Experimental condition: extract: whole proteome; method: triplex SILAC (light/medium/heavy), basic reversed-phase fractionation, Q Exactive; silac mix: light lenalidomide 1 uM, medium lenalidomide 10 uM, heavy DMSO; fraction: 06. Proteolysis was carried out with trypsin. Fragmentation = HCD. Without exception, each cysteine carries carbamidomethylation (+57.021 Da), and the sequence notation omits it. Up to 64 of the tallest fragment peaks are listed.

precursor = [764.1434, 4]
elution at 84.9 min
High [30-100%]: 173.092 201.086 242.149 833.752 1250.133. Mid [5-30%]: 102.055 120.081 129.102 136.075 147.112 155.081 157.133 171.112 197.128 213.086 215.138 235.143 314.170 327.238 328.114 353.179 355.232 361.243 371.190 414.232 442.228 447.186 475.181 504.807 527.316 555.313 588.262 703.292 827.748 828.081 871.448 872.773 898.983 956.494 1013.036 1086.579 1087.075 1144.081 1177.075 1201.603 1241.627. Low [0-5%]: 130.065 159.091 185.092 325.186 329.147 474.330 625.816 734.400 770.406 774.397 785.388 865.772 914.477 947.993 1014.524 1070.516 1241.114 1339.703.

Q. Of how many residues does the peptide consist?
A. The peptide is 27 residues long.

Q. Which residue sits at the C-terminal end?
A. The residue is lysine (K).

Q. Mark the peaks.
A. 147.112 = y(1), 361.243 = y(3), 474.330 = y(4), 504.807 = y(8)^2, 1339.703 = y(11), 734.400 = y(12)^2, 898.983 = y(15)^2, 956.494 = y(16)^2, 1013.036 = y(17)^2, 1086.579 = y(18)^2, 1144.081 = y(19)^2, 1201.603 = y(20)^2, 1250.133 = y(21)^2, 833.752 = y(21)^3, 871.448 = y(22)^3, 201.086 = b(2), 314.170 = b(3), 371.190 = b(4), 442.228 = b(5), 555.313 = b(6), 129.102 = y(1)-H2O, 947.993 = y(16)-NH3^2, 1241.114 = y(21)-H2O^2, 353.179 = b(4)-H2O, 173.092 = a(2), 414.232 = a(5), 527.316 = a(6), 171.112 = int. LG, 185.092 = int. PD-CO, 197.128 = int. IT-H2O, 213.086 = int. PD, 215.138 = int. IT, 242.149 = int. LGA, 328.114 = int. PDD, 355.232 = int. LGAL, 475.181 = int. PDDF, 588.262 = int. PDDFI, 703.292 = int. PDDFID, 102.055 = immonium E, 120.081 = immonium F, 136.075 = immonium Y, 1087.075 = y(18)^2 iso1

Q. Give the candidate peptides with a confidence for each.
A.
- AELGALPDDFIDSLEKTDDDKYKITLK - 0.99

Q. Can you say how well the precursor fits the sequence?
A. Calculation gives m/z 764.1446, hence an error of -1.5 ppm.

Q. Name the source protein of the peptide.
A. Neurolysin, mitochondrial (NLN, Q9BYT8), residues 218 to 244.

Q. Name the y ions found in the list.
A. y1, y3, y4, y8, y11, y12, y15, y16, y17, y18, y19, y20, y21 and y22.